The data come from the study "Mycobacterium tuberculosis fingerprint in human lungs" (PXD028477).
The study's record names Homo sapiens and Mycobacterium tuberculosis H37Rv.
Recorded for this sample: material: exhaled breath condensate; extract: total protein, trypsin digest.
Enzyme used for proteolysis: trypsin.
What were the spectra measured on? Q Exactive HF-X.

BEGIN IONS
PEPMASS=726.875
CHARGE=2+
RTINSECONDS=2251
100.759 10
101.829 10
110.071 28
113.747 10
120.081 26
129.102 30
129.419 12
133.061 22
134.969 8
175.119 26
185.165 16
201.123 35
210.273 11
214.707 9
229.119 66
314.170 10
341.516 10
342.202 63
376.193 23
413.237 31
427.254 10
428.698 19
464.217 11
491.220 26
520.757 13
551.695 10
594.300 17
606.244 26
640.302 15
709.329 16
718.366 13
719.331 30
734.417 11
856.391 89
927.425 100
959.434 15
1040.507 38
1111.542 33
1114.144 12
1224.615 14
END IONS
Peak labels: 110.071 immonium H | 175.119 y1 | 201.123 a2 | 229.119 b2 | 314.170 ELA internal | 342.202 b3 | 376.193 y3 | 413.237 b4 | 427.254 ELAL internal | 428.698 y7++ | 464.217 y8++ | 491.220 y4 | 520.757 y9++ | 606.244 y5 | 718.366 prec-NH3++ | 719.331 y6 | 734.417 b7 | 856.391 y7 | 927.425 y8 | 1040.507 y9 | 1111.542 y10 | 1224.615 y11
ID: VELALAHLDDNSR (99%)
Modifications: none
Molecular formula: C61H101N19O22
Matched intensity: 73%
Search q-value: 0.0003
Species: Mycobacterium tuberculosis
Measured neutral mass: 1451.735 Da
Order not fixed by the main ion series: V1-E2, N11-S12